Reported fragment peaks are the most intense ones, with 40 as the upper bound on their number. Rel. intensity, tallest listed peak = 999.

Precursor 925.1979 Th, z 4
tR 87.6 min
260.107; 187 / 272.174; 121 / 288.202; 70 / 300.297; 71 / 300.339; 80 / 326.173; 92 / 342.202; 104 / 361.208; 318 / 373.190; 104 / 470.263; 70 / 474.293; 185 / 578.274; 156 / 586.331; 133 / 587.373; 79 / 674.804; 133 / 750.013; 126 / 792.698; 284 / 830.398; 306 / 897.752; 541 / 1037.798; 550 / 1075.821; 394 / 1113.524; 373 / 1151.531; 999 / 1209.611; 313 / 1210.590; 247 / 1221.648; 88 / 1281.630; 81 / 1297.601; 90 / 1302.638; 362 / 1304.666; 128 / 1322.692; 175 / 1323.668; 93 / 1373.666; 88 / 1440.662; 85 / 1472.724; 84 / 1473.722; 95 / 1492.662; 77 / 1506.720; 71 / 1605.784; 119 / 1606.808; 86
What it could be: {"MLSDREREMAEIRDQMQQQLSDYEQLLDVK": 0.90}
PTMs: none; Chemical formula: C153H253N45O55S3; Theoretical neutral mass: 3696.7546 Da; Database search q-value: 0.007; Protein's organism: Mus musculus; Measured neutral mass: 3696.762 Da
Assignments:
260.107  internal-QM
342.202  internal-LLD
361.208  y3
470.263  internal-QLLD
474.293  y4
578.274  b14^3
587.373  y5
674.804  b11^2
750.013  b18^3
792.698  b19^3
830.398  b20^3
897.752  b22^3
1037.798  b25^3
1151.531  b28^3
1209.611  y10
1304.666  y11-H2O
1322.692  y11

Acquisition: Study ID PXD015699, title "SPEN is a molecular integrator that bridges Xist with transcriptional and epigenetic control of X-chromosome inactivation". The analysed material came from Mus musculus. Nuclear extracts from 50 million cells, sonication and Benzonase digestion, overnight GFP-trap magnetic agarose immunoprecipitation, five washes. Sample conditions: material: nuclear extract; extract: GFP-trap immunoprecipitate. The proteins were cleaved with trypsin. Run on Q Exactive HF-X, fragmented with HCD.